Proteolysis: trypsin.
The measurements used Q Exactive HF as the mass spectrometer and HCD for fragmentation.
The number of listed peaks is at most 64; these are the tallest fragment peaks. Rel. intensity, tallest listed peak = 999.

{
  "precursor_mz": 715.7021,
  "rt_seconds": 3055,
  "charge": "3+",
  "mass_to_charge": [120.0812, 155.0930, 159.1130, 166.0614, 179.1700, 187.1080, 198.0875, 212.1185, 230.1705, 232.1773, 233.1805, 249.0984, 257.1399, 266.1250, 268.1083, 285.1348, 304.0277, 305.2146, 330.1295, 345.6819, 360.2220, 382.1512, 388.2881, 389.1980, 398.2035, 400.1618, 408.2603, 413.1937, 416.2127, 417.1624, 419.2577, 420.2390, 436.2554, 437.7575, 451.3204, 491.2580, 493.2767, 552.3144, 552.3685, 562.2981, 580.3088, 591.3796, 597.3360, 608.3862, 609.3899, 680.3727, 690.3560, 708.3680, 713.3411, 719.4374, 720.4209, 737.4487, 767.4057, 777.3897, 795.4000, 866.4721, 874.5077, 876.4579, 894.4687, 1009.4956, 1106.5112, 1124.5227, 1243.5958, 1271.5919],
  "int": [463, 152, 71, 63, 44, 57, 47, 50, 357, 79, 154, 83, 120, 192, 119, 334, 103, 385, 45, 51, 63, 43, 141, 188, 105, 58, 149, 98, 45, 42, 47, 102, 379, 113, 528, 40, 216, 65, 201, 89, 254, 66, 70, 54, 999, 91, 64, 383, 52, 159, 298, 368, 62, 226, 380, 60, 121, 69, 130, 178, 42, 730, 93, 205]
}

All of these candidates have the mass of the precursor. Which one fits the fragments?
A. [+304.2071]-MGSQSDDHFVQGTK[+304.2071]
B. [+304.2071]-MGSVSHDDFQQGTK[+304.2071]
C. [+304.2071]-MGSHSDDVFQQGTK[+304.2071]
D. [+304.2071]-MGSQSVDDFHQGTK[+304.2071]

D = [+304.2071]-MGSQSVDDFHQGTK[+304.2071]. b and y ion matches: 9 for A, 8 for B, 7 for C and 15 for D.

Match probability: 99%
Identified fragments: y1 +K[+304.2071] at 451.32 | y2 +T at 552.37 | y3 +G at 609.39 | y4 +Q at 737.45 | y5 +H at 874.51 | y5(2+) at 437.76 | b1 +[+304.2071]-M at 436.26 | b2 +G at 493.28 | b3 +S at 580.31 | b4 +Q at 708.37 | b5 +S at 795.40 | b6 +V at 894.47 | b7 +D at 1009.50 | b8 +D at 1124.52 | b9 +F at 1271.59 | y3-18 at 591.38 | y4-18 at 719.44 | y4-17 at 720.42 | y4-18(2+) at 360.22 | b3-18 at 562.30 | b4-18 at 690.36 | b5-18 at 777.39 | b6-18 at 876.46 | b8-18 at 1106.51 | a1 at 408.26 | a3 at 552.31 | a4 at 680.37 | a5 at 767.41 | a6 at 866.47 | a9 at 1243.60 | internal SV-28 at 159.11 | internal SV at 187.11 | internal FH-28 at 257.14 | internal HQ at 266.13 | internal FH at 285.13 | internal VDD at 330.13 | internal DFH at 400.16 | internal FHQ at 413.19 | internal SVDD at 417.16 | imm F at 120.08 | tag ion at 305.21